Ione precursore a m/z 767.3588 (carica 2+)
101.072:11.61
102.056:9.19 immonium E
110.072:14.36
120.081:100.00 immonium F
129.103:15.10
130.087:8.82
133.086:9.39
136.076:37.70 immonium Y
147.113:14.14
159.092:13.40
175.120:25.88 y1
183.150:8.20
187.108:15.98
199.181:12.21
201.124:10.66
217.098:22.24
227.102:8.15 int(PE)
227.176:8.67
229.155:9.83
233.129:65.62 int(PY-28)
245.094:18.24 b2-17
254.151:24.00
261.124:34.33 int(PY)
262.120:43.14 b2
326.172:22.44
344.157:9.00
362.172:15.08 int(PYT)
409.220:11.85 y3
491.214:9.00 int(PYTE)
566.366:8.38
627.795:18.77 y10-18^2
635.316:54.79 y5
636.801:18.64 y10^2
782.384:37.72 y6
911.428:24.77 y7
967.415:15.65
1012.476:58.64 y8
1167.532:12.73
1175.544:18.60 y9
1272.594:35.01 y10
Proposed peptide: FNPYTEFPEFSR
Conf.: 99%
Calculated mass: 1532.6936 Da; Precursor error: +6.2 ppm; Cleavages seen: 8 of 11; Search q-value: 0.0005; Protein's organism: Homo sapiens; Order not fixed by the main ion series: F1-N2, P8-E9, F10-S11

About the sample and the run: Species of origin: Homo sapiens. Experimental condition: strain: SK-MEL-103; material: cells; treatment: bait: FLAG-S-NRAS Q61R; extract: tandem affinity purification (anti-FLAG then S-protein). The proteins were cleaved with trypsin. The spectra come from Q Exactive, and fragmentation was by HCD.